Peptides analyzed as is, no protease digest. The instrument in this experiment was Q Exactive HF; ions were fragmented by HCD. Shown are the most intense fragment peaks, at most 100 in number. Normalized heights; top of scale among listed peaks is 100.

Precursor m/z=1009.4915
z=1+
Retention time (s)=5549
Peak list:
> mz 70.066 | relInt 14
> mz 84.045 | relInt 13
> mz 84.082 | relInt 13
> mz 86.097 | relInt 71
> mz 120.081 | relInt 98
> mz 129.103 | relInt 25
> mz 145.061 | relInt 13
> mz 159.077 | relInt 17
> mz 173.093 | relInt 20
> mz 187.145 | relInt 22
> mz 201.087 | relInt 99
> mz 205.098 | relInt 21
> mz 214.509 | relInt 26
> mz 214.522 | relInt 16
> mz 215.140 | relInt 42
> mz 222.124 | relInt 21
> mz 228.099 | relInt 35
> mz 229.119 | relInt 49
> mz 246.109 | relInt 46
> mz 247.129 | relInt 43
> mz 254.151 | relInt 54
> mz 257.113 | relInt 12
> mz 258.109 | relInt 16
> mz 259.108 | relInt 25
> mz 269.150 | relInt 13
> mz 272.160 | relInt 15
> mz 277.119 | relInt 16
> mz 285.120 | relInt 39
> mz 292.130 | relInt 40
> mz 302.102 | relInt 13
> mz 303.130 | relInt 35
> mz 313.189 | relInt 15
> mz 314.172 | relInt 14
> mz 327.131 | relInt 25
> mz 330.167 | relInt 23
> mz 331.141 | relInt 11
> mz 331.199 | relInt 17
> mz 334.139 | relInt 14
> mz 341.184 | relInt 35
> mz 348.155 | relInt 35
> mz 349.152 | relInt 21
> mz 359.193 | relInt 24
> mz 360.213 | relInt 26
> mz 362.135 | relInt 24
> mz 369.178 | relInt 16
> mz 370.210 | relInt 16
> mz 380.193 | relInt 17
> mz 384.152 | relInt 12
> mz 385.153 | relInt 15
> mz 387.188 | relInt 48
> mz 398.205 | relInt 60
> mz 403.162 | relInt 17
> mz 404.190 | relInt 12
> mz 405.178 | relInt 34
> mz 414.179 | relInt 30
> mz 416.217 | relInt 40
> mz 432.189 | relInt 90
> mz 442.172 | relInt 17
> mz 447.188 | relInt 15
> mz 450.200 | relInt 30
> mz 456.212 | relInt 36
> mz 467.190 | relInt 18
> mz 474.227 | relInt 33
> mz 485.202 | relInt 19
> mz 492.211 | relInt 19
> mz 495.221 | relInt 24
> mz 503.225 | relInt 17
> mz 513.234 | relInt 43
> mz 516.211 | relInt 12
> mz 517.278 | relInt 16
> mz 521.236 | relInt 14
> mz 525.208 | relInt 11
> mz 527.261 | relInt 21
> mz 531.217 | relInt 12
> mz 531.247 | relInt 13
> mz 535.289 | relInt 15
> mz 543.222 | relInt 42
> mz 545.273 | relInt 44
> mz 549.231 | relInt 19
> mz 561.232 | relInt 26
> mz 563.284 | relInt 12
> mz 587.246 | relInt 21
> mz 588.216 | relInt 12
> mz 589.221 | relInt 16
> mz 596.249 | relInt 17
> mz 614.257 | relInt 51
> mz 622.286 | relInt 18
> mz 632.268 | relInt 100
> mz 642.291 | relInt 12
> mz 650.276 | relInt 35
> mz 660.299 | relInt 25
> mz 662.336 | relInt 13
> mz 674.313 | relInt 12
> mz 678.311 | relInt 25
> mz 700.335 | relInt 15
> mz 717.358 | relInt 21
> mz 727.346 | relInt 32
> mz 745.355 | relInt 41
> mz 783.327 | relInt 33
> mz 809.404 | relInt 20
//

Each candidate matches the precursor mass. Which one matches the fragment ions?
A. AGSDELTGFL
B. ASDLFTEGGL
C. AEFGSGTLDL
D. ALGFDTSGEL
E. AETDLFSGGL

C
Series b and y, matched ions: 0 for A, 2 for B, 10 for C, 0 for D and 2 for E.

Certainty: very high
Ion assignments: 247.129 y2; 360.213 y3; 662.336 y7; 809.404 y8; 201.087 b2; 348.155 b3; 405.178 b4; 492.211 b5; 549.231 b6; 650.276 b7; 229.119 y2-H2O; 531.217 b6-H2O; 632.268 b7-H2O; 745.355 b8-H2O; 173.093 a2; 521.236 a6; 622.286 a7; 228.099 int(SGT-H2O); 246.109 int(SGT); 254.151 int(GTL-H2O); 272.160 int(GTL); 292.130 int(FGS); 303.130 int(GSGT); 330.167 int(TLD); 334.139 int(EFG); 349.152 int(FGSG); 359.193 int(SGTL); 387.188 int(GTLD); 84.045 immonium E-H2O; 86.097 immonium L/I; 120.081 immonium F